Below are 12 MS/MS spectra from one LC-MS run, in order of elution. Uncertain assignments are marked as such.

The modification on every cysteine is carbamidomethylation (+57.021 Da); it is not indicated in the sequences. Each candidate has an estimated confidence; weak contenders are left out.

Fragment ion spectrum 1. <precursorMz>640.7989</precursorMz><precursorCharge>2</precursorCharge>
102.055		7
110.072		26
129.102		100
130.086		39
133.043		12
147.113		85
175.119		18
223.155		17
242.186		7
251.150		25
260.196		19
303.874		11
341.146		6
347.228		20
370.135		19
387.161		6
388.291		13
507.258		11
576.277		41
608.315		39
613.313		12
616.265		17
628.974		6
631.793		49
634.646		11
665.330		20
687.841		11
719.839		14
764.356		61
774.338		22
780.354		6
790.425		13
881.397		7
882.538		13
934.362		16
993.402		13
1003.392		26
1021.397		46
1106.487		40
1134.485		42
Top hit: ENRTDSACSLK
ID confidence: near certain, 99%
Calculated mass: 1279.5827 Da
Organism: Homo sapiens
Marked peaks: y1+ at 147.113, y2+ at 260.196, y3+ at 347.228, y4+ at 507.258, y6+ at 665.330, y7+ at 780.354, y8+ at 881.397, y10++ at 576.277, b5+ at 616.265, b7+ at 774.338, b8+ at 934.362, b9+ at 1021.397, b10+ at 1134.485, y1-H2O+ at 129.102, y1-NH3+ at 130.086, y2-H2O+ at 242.186, b9-H2O+ at 1003.392, a1+ at 102.055, a9+ at 993.402, a10+ at 1106.487, precursor-H2O++ at 631.793, immonium C(cam) at 133.043

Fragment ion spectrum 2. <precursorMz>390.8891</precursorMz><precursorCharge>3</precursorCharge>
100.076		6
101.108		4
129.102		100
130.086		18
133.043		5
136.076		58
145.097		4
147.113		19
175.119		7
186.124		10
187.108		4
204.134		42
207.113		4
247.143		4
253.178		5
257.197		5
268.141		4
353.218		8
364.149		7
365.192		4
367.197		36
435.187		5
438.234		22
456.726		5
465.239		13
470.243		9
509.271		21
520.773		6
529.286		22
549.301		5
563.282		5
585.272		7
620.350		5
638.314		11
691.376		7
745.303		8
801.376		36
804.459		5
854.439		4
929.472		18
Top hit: LKKYEAAYGK
ID confidence: near certain, 99%
Calculated mass: 1169.6445 Da
Organism: Homo sapiens
Marked peaks: y1+ at 147.113, y2+ at 204.134, y3+ at 367.197, y4+ at 438.234, y5+ at 509.271, y6+ at 638.314, y7+ at 801.376, y8+ at 929.472, y8++ at 465.239, y9++ at 529.286, b7+ at 804.459, y1-H2O+ at 129.102, y1-NH3+ at 130.086, y2-H2O+ at 186.124, y2-NH3+ at 187.108, y8-NH3++ at 456.726, y9-NH3++ at 520.773, int KK at 257.197, int YEA at 364.149, int YEAA at 435.187, int KKYE at 549.301, immonium K at 101.108, immonium Y at 136.076

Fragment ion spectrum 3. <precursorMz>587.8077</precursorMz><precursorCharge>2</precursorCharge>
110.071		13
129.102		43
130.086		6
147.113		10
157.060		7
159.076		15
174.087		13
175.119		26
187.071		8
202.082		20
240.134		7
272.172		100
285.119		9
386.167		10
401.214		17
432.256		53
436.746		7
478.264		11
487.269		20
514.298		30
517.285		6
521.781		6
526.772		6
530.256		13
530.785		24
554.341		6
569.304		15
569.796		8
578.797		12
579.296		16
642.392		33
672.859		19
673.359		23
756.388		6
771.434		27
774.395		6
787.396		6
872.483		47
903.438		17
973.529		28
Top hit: NSTTEKIEPR
ID confidence: near certain, 99%
Calculated mass: 1173.5990 Da
Organism: Homo sapiens
Marked peaks: y1+ at 175.119, y2+ at 272.172, y3+ at 401.214, y4+ at 514.298, y5+ at 642.392, y6+ at 771.434, y7+ at 872.483, y7++ at 436.746, y8+ at 973.529, y8++ at 487.269, y9++ at 530.785, b2+ at 202.082, b7+ at 774.395, b8+ at 903.438, y8-H2O++ at 478.264, y9-H2O++ at 521.781, b3-H2O+ at 285.119, b4-H2O+ at 386.167, b7-H2O+ at 756.388, a2+ at 174.087, precursor-H2O++ at 578.797, precursor-NH3++ at 579.296

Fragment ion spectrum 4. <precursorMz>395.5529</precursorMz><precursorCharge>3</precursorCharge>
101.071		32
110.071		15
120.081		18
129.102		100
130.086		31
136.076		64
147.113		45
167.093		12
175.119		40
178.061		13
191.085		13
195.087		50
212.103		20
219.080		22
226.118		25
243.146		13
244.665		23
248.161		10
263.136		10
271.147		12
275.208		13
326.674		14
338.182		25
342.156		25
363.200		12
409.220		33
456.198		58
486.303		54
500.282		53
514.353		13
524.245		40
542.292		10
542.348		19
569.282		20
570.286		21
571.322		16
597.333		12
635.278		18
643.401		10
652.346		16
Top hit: KKIYQDAYR
ID confidence: near certain, 99%
Calculated mass: 1183.6350 Da
Organism: Homo sapiens
Marked peaks: y1+ at 175.119, y2+ at 338.182, y3+ at 409.220, y4+ at 524.245, b2++ at 129.102, y5-NH3+ at 635.278, immonium Q at 101.071, immonium Y at 136.076

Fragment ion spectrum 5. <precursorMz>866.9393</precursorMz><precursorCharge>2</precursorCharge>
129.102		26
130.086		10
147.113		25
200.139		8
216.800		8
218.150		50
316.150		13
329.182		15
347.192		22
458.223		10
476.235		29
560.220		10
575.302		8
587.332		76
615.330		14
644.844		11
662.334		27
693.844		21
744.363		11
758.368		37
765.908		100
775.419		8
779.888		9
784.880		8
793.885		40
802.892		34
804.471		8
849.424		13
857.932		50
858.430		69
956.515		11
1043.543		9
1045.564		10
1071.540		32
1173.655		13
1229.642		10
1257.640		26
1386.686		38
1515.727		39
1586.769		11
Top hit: SDLEDKRQVSVEEAK
ID confidence: near certain, 99%
Calculated mass: 1731.8639 Da
Organism: Homo sapiens
Marked peaks: y1+ at 147.113, y2+ at 218.150, y3+ at 347.192, y4+ at 476.235, y5+ at 575.302, y6+ at 662.334, y9+ at 1045.564, y10+ at 1173.655, y10++ at 587.332, y11++ at 644.844, y13++ at 765.908, b3+ at 316.150, b5+ at 560.220, b9+ at 1071.540, b11+ at 1257.640, b12+ at 1386.686, b12++ at 693.844, b13+ at 1515.727, b13++ at 758.368, b14+ at 1586.769, b14++ at 793.885, y1-H2O+ at 129.102, y1-NH3+ at 130.086, y2-H2O+ at 200.139, y3-H2O+ at 329.182, y4-H2O+ at 458.223, b14-H2O++ at 784.880, a9+ at 1043.543, a11+ at 1229.642, precursor-H2O++ at 857.932, precursor-NH3++ at 858.430

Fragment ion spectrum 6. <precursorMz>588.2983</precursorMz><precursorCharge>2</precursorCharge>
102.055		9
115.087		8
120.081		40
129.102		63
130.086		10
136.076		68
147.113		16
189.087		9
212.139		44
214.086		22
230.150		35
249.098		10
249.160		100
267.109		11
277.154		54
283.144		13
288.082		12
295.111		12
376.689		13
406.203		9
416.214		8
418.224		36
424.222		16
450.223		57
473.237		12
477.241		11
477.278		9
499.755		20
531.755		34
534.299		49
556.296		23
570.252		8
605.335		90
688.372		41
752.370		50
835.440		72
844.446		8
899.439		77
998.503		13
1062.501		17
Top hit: IYFM[Oxidation]AGSSRK
ID confidence: near certain, 99%
Calculated mass: 1174.5805 Da
Organism: Homo sapiens
Marked peaks: y1+ at 147.113, y4+ at 477.278, y5+ at 534.299, y6+ at 605.335, y7+ at 752.370, y7++ at 376.689, y8+ at 899.439, y8++ at 450.223, y9+ at 1062.501, y9++ at 531.755, b2+ at 277.154, b3+ at 424.222, y1-H2O+ at 129.102, y1-NH3+ at 130.086, y7-CH4SO+ at 688.372, y8-CH4SO+ at 835.440, y8-CH4SO++ at 418.224, y9-CH4SO+ at 998.503, y9-CH4SO++ at 499.755, a2+ at 249.160, precursor-CH4SO++ at 556.296, int FM[Oxidation] at 295.111, immonium F at 120.081, immonium Y at 136.076

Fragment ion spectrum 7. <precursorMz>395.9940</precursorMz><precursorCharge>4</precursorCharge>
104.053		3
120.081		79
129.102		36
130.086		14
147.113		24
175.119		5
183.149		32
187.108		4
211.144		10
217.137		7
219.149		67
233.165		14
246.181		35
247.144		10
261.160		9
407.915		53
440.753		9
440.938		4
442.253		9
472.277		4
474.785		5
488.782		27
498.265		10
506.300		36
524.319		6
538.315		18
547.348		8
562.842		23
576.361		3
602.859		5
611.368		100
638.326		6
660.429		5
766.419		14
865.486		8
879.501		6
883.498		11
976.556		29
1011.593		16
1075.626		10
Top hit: LFVPIKGRPTPEVK
ID confidence: near certain, 99%
Calculated mass: 1579.9450 Da
Organism: Homo sapiens
Marked peaks: y1+ at 147.113, y2+ at 246.181, y4+ at 472.277, y8+ at 883.498, y8++ at 442.253, y9+ at 1011.593, y9++ at 506.300, y10++ at 562.842, y11++ at 611.368, y11+++ at 407.915, y12+++ at 440.938, b2+ at 261.160, y1-H2O+ at 129.102, y1-NH3+ at 130.086, y8-H2O+ at 865.486, y11-NH3++ at 602.859, a2+ at 233.165, int PI-CO at 183.149, int PI at 211.144, int FV-CO at 219.149, int FV at 247.144, immonium F at 120.081

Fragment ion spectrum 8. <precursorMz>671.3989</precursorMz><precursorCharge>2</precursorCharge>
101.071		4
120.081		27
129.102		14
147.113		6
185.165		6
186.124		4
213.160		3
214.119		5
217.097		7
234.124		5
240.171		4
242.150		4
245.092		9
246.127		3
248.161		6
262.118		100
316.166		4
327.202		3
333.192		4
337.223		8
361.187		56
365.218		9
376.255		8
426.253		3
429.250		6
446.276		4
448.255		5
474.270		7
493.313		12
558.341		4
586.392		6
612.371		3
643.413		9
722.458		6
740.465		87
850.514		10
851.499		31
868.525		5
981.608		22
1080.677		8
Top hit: FNVIQPGPIKTK
ID confidence: near certain, 99%
Calculated mass: 1340.7816 Da
Organism: Homo sapiens
Marked peaks: y1+ at 147.113, y2+ at 248.161, y3+ at 376.255, y5+ at 586.392, y6+ at 643.413, y7+ at 740.465, y8+ at 868.525, y9+ at 981.608, y10+ at 1080.677, b2+ at 262.118, b3+ at 361.187, b4+ at 474.270, y1-H2O+ at 129.102, y7-H2O+ at 722.458, y8-H2O+ at 850.514, y8-NH3+ at 851.499, y8-NH3++ at 426.253, b2-NH3+ at 245.092, a2+ at 234.124, a3+ at 333.192, a4+ at 446.276, int VI-CO at 185.165, int NV-CO at 186.124, int VI at 213.160, int NV at 214.119, int IQ at 242.150, int NVI at 327.202, int PGPI at 365.218, int PGPIK at 493.313, immonium Q at 101.071, immonium F at 120.081

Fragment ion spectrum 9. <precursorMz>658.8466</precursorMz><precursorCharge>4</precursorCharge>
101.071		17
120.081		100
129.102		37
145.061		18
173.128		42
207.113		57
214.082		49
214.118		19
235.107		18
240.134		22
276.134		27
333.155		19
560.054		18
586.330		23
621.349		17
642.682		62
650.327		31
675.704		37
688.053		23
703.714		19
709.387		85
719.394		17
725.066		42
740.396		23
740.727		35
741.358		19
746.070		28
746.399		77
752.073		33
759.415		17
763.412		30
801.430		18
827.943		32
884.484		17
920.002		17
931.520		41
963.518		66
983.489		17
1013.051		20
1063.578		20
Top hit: GSSFQTVSALHRENLNKLM[Oxidation]TNLR
ID confidence: near certain, 99%
Calculated mass: 2631.3551 Da
Marked peaks: y5+ at 650.327, y6+ at 763.412, y12++ at 759.415, y13++ at 827.943, y14++ at 884.484, y15++ at 920.002, y16++ at 963.518, y16+++ at 642.682, y17++ at 1013.051, y17+++ at 675.704, y18++ at 1063.578, y18+++ at 709.387, y19+++ at 752.073, b2+ at 145.061, y5-CH4SO+ at 586.330, y16-CH4SO++ at 931.520, b3-H2O+ at 214.082, int SF-CO at 207.113, int SF at 235.107, int FQ at 276.134, immonium Q at 101.071, immonium F at 120.081

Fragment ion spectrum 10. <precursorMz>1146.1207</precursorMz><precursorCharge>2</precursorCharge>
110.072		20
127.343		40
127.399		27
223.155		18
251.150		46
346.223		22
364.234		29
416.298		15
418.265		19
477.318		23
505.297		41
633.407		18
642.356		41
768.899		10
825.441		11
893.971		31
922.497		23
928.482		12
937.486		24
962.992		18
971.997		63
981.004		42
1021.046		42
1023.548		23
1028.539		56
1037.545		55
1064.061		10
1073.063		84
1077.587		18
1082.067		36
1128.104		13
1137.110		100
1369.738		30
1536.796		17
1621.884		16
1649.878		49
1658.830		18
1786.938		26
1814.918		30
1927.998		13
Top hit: HLLIGVSSDRGLCGAIHSSIAK
ID confidence: near certain, 99%
Calculated mass: 2290.2216 Da
Organism: Homo sapiens
Marked peaks: y4+ at 418.265, y5+ at 505.297, y6+ at 642.356, y13+ at 1369.738, y16+ at 1658.830, y18+ at 1814.918, y19+ at 1927.998, y20++ at 1021.046, y21++ at 1077.587, b2+ at 251.150, b3+ at 364.234, b4+ at 477.318, b6+ at 633.407, b9+ at 922.497, b15+ at 1536.796, b15++ at 768.899, b16+ at 1649.878, b16++ at 825.441, b17+ at 1786.938, b17++ at 893.971, b18++ at 937.486, b19++ at 981.004, b20++ at 1037.545, b21++ at 1073.063, b3-H2O+ at 346.223, b18-H2O++ at 928.482, b19-H2O++ at 971.997, b20-H2O++ at 1028.539, b21-H2O++ at 1064.061, a2+ at 223.155, a16+ at 1621.884, precursor-H2O++ at 1137.110, immonium H at 110.072

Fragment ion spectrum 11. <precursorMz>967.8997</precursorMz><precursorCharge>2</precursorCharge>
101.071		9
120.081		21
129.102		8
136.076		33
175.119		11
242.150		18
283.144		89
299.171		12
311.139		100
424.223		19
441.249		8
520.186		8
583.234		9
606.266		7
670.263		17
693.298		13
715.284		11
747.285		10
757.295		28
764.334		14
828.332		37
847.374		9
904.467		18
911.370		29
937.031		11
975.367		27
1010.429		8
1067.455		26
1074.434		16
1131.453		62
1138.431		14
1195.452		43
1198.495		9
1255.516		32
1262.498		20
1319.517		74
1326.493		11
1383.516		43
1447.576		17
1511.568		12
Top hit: YFLQGMGYM[Oxidation]ASSCM[Oxidation]TR
ID confidence: near certain, 99%
Calculated mass: 1933.7831 Da
Organism: Homo sapiens
Marked peaks: y1+ at 175.119, y4+ at 583.234, y5+ at 670.263, y6+ at 757.295, y7+ at 828.332, y8+ at 975.367, y9+ at 1138.431, y10+ at 1195.452, y11+ at 1326.493, y12+ at 1383.516, y13+ at 1511.568, b2+ at 311.139, b3+ at 424.223, y5-CH4SO+ at 606.266, y6-CH4SO+ at 693.298, y7-CH4SO+ at 764.334, y8-CH4SO+ at 911.370, y9-CH4SO+ at 1074.434, y10-CH4SO+ at 1131.453, y11-CH4SO+ at 1262.498, y12-CH4SO+ at 1319.517, y13-CH4SO+ at 1447.576, y13-H2O++ at 747.285, a2+ at 283.144, int LQ at 242.150, int LQG at 299.171, immonium Q at 101.071, immonium F at 120.081, immonium Y at 136.076

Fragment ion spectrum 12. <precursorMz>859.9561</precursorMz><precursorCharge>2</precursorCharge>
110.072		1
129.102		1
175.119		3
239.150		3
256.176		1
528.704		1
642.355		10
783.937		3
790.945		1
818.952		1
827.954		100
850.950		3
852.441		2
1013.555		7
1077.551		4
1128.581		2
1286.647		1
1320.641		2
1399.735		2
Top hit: VRISADAMM[Oxidation]QALLGAR
ID confidence: long shot, 35%
Could also be: VRISADAM[Oxidation]MQALLGAR (long shot, 25%)
Marked peaks (best match): y1+ at 175.119, y10+ at 1077.551, b2+ at 256.176, b6+ at 642.355, y10-CH4SO+ at 1013.555, y11-CH4SO+ at 1128.581, b2-NH3+ at 239.150, b12-NH3+ at 1286.647, b13-NH3+ at 1399.735, precursor-CH4SO++ at 827.954, precursor-H2O++ at 850.950

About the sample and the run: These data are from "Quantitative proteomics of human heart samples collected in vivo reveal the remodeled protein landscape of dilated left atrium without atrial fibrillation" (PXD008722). This one is from Homo sapiens. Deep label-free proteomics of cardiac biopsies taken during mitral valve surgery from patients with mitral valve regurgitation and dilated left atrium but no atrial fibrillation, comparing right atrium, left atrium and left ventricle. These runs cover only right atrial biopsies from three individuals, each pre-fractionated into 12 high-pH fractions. Conditions of this sample: material: right atrium biopsy; clinical group: mitral valve regurgitation; fraction: 6. The protein sample was treated with trypsin for digestion. Spectra were recorded on Q Exactive using HCD fragmentation.